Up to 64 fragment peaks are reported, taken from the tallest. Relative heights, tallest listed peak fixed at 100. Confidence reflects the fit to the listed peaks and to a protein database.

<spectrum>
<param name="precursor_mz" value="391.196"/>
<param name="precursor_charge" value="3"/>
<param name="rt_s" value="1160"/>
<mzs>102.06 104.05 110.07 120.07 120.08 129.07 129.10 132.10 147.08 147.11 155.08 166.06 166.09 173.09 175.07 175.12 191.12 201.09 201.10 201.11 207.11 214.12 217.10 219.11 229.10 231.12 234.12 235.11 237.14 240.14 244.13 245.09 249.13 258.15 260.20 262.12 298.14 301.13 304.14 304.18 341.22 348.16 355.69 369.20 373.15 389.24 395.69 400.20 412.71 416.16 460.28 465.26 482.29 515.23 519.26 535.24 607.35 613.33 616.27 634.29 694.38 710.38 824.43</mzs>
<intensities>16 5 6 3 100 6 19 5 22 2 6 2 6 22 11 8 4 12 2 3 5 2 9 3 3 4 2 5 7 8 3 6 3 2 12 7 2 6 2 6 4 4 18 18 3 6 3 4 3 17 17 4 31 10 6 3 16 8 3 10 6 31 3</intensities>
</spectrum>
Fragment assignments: 175.12 -> y1 +R, 369.20 -> y3 +GH, 482.29 -> y4 +L, 613.33 -> y5 +M, 710.38 -> y6 +P, 355.69 -> y6 2+, 824.43 -> y7 +N, 412.71 -> y7 2+, 201.09 -> b2 +AE, 348.16 -> b3 +F, 465.26 -> y4-NH3, 173.09 -> a2, 201.10 -> internal PM-CO, 229.10 -> internal PM, 234.12 -> internal FN-CO, 262.12 -> internal FN, 102.06 -> E immonium, 104.05 -> M immonium, 110.07 -> H immonium, 120.08 -> F immonium
First choice: AEFNPMLGHR, 99%
Elemental formula: C51H78N16O14S | Calculated monoisotopic mass: 1170.5604 Da | Cleavages seen: 7 of 9 | Source protein: Pyruvate, phosphate dikinase (SAMN02745219_00017, A0A1M6A5N3) | Residues: 662-671 | Order not fixed by the main ion series: A1-E2, G8-H9

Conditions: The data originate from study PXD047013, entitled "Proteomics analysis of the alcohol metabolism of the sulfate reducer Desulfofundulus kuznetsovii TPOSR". Organism of origin: Desulfofundulus sp. TPOSR. The protease used was trypsin. Measured on Orbitrap Exploris 480 (HCD).